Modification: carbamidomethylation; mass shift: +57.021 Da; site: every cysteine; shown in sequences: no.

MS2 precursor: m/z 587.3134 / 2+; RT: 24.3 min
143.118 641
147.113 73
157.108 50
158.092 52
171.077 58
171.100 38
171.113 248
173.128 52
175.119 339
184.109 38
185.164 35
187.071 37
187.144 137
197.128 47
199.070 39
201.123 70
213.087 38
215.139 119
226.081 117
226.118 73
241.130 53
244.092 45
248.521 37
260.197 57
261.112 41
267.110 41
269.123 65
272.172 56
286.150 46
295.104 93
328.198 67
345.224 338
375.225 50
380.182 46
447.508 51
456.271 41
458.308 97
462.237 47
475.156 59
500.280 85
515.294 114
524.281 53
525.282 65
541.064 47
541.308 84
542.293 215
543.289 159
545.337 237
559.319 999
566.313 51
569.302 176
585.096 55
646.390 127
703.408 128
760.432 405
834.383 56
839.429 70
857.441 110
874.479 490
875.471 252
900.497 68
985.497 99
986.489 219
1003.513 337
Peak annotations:
y1	175.119
y3	345.224
y4	458.308
y5	545.337
y6	646.390
y7	703.408
y8	760.432
y9	874.479
y10	1003.513
b2	171.113
y1-H2O	157.108
y1-NH3	158.092
y3-NH3	328.198
y9-NH3	857.441
y10-H2O	985.497
y10-NH3	986.489
y11-NH3++	543.289
a2	143.118
int(SI-CO)	173.128
int(SI)	201.123
int(EN-H2O)	226.081
int(EN)	244.092
Candidate: AVENGGTSIGIR, 99%
Modifications: none
Chemical formula: C48H84N16O18
Mass error: -2.3 ppm
Bond coverage: 9 of 11
Species: Madurella mycetomatis
Stretches of unproven order: A1-V2, G10-I11

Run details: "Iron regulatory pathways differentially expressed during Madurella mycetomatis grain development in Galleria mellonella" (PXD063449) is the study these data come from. Species: Madurella mycetomatis. Experimental condition: strain: MM55; material: mycelia; treatment: iron limitation; time: 7 days; medium: iron-deplete yeast nitrogen base with glucose and glutamine, pH 6.5; extract: SDS lysate, FASP tryptic digest. Proteins were cut into peptides with trypsin. Instrument: Q Exactive, HCD.